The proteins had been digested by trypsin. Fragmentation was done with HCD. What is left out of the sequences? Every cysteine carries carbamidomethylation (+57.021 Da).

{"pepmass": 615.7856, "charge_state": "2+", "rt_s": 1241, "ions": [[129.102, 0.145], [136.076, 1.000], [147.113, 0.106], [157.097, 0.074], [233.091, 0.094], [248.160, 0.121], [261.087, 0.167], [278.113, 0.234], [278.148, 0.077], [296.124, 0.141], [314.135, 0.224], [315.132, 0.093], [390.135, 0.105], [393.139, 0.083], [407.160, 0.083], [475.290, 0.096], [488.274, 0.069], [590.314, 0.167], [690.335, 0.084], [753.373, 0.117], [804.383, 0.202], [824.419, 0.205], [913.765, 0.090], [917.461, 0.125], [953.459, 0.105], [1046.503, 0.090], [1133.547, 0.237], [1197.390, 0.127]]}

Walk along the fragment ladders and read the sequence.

The precursor appears at m/z 615.7856 with charge 2+; its neutral mass is 1229.557 Da.

y ladder, read from the C-terminal end, beginning with water plus a proton (19.018):
y1 147.113: +128.095 = K
y2 248.160: +101.047 = T
y4 475.290: +227.130 = maybe A + R, or L/I + N, or Q + V; order not shown
y5 590.314: +115.024 = D
y6 753.373: +163.059 = Y
y7 824.419: +71.046 = A
y8 953.459: +129.040 = E
End of the y ladder to MH+: 277.10 = maybe N + Y; order not shown

b-ion series, N-terminus onward, starting at 1.007 (a proton):
b2 278.113: +277.106 = maybe N + Y; order not shown
b3 407.160: +129.047 = E

Reading, N- to C-terminus: [277.106 Da]EAYD[227.130 Da]TK (unresolved stretches are given as masses).

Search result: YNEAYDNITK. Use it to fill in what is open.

277.106 Da is YN, whose residues add up to 277.106.
227.130 Da is NI, whose residues add up to 227.127.
Peptide mass: 1229.556 Da (calculated).

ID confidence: 99%
Labelled peaks: imm(Y) = 136.08; b_2 = 278.11; y_7 = 824.42; b_2-NH3 = 261.09; y_5 = 590.31; y_1-H2O = 129.10; y_2 = 248.16; y_6 = 753.37; y_1 = 147.11; b_3-NH3 = 390.14; y_8 = 953.46; y_4 = 475.29; int(NEA) = 315.13; int(YDN) = 393.14; b_3 = 407.16